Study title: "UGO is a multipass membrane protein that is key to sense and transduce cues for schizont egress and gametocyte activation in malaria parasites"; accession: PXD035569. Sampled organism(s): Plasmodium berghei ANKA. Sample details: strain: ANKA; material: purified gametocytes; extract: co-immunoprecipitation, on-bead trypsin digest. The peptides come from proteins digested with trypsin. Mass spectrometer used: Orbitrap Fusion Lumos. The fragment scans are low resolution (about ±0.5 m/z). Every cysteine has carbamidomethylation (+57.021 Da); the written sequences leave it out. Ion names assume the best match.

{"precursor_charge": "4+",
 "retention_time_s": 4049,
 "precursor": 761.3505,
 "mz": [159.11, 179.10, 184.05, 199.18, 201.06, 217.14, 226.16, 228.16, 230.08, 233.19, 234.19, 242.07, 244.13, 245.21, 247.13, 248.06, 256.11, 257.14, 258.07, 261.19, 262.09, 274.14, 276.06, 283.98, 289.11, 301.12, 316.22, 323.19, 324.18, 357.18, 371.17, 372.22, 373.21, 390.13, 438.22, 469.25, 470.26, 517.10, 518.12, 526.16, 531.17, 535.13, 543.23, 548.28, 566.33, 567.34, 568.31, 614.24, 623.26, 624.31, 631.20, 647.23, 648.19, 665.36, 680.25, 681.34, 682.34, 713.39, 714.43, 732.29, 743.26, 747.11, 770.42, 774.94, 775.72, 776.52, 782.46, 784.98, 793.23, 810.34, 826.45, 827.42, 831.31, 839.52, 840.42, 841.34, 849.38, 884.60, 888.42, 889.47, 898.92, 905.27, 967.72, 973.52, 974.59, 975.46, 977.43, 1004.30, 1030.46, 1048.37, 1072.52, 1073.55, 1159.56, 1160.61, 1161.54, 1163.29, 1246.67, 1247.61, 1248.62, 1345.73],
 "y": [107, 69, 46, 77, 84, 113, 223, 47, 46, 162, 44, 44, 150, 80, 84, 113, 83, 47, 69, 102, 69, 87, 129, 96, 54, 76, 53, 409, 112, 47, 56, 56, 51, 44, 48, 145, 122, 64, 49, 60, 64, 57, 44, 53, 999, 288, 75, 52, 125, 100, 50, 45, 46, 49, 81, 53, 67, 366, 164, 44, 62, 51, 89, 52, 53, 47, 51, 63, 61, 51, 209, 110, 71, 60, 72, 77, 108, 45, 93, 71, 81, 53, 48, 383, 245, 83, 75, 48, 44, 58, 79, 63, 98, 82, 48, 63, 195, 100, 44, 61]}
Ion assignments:
  244.13 y(2)
  469.25 y(4)
  566.33 y(5)
  713.39 y(6)
  357.18 y(6)^2+
  826.45 y(7)
  973.52 y(8)
  1072.52 y(9)
  1159.56 y(10)
  1246.67 y(11)
  1345.73 y(12)
  276.06 b(2)
  390.13 b(4)
  793.23 b(7)
  1163.29 b(10)
  849.38 b(15)^2+
  898.92 b(16)^2+
  226.16 y(2)-18
  548.28 y(5)-18
  258.07 b(2)-18
  248.06 a(2)
  567.34 y(5) iso1
  714.43 y(6) iso1
  827.42 y(7) iso1
  974.59 y(8) iso1
  1073.55 y(9) iso1
  1160.61 y(10) iso1
  1247.61 y(11) iso1
Likeliest peptide: N(deam)CGGDCKPCICTGSEVSSVFIFPPKPK (98%)
Formula: C130H204N34O42S4 | Calculated monoisotopic mass: 3041.3755 Da | Intensity explained: 48% | Cleavages seen: 14 of 26 | Neutral mass: 3041.373 Da | Order not shown by the fragments: N1-C2, D5-K7, P8-I10, C11-E15, P24-K25, P26-K27